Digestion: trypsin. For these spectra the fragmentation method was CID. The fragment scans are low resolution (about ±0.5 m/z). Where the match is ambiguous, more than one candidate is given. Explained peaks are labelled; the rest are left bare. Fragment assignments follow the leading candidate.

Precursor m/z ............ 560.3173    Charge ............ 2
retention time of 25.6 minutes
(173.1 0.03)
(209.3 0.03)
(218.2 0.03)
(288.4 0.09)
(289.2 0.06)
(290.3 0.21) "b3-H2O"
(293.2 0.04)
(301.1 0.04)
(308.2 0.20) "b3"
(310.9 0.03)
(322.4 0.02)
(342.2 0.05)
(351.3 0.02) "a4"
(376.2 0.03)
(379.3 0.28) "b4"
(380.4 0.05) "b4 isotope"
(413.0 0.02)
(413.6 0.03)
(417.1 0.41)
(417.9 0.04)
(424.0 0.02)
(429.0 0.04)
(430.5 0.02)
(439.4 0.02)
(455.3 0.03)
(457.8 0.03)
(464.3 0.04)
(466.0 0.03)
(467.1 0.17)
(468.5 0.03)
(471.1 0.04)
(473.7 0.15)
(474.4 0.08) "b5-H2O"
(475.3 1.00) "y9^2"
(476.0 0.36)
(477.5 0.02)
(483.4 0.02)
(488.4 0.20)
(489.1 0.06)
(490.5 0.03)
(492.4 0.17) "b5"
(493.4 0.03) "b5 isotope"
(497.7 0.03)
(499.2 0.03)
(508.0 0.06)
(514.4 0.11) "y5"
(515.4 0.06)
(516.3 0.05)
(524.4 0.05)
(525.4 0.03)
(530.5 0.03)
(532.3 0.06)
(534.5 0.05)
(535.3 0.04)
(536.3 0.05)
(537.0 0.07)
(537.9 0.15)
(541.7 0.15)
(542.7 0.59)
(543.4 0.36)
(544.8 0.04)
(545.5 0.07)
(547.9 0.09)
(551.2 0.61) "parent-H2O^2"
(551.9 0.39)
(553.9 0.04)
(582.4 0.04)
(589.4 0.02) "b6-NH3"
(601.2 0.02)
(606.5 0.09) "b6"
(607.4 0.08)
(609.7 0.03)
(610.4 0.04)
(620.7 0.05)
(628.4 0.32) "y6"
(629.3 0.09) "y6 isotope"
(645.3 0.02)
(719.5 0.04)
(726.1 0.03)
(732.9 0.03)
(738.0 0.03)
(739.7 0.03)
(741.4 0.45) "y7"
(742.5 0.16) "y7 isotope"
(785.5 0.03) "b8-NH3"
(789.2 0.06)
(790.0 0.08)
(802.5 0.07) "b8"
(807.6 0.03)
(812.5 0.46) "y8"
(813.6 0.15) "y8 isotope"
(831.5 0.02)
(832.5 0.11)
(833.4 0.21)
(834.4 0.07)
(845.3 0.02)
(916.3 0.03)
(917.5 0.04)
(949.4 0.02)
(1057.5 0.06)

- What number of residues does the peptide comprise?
  The peptide has 11 residues.

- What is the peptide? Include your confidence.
  GIHAINPVNGK
Probability: 0.99
Not ruled out: none found

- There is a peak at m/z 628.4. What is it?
  It is y6 at m/z 628.4: the last 6 residues (NPVNGK), charge 1+.